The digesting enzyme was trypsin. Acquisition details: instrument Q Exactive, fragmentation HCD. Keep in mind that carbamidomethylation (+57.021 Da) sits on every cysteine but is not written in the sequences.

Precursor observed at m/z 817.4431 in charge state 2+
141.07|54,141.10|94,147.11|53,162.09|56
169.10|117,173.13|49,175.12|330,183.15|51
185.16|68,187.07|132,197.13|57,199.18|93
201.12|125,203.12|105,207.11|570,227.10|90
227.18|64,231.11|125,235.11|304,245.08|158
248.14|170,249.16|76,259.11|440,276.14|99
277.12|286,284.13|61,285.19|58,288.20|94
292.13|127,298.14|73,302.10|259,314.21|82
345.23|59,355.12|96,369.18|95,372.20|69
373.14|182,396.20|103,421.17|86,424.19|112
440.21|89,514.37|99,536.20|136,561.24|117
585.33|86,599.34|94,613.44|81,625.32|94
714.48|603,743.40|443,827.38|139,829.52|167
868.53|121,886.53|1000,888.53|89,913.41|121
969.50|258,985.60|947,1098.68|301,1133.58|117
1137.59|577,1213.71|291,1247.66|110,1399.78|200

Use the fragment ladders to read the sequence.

For precursor m/z 817.4431 and charge 2+: neutral mass 1632.872 Da.

y series (read from the C-terminus; start 19.018, water plus a proton):
y1 175.12: +156.10 = R
y2 288.20: +113.08 = L/I
y4 514.37: +226.17 = a mass that would fit L/I + L/I
y5 613.44: +99.07 = V
y6 714.48: +101.04 = T
y7 829.52: +115.04 = D
y8 886.53: +57.01 = G
y9 985.60: +99.07 = V
y10 1098.68: +113.08 = L/I
y11 1213.71: +115.03 = D
y? 1399.78: +186.07 = a gap consistent with W, or A + D, or E + G
Delta (MH+ - last y): 234.10 = a gap consistent with A + Y, or F + S, or H + P

b ions in order from the N-terminus, measured from a proton (1.007):
b2 235.11: +234.10 = a gap consistent with A + Y, or F + S, or H + P
b3 292.13: +57.02 = G
b4 421.17: +129.04 = E
b5 536.20: +115.03 = D

Result: <gap 234.10>GEDLVGDTV<gap 226.17>LR, incomplete where a mass is shown. Mass does not tell L from I, so L stands for either.

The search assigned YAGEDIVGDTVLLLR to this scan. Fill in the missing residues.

YA weighs 234.100, for the gap of 234.10.
LL weighs 226.168, for the gap of 226.17.
The whole peptide comes to 1632.872 Da, against 1632.872 measured.

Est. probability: 99%
Peak assignments: 886.53 is y8, 985.60 is y9, 714.48 is y6, 207.11 is a2, 175.12 is y1, 235.11 is b2, 1098.68 is y10, 1213.71 is y11, 302.10 is int(GED), 1399.78 is y13, 373.14 is int(AGED), 829.52 is y7, 245.08 is int(ED), 536.20 is b5, 187.07 is int(GE), 292.13 is b3, 201.12 is int(TV), 868.53 is y8-H2O, 514.37 is y4, 288.20 is y2, 199.18 is int(LL-CO), 421.17 is b4, 314.21 is int(TVL), 613.44 is y5, 227.18 is int(LL), 173.13 is int(TV-CO)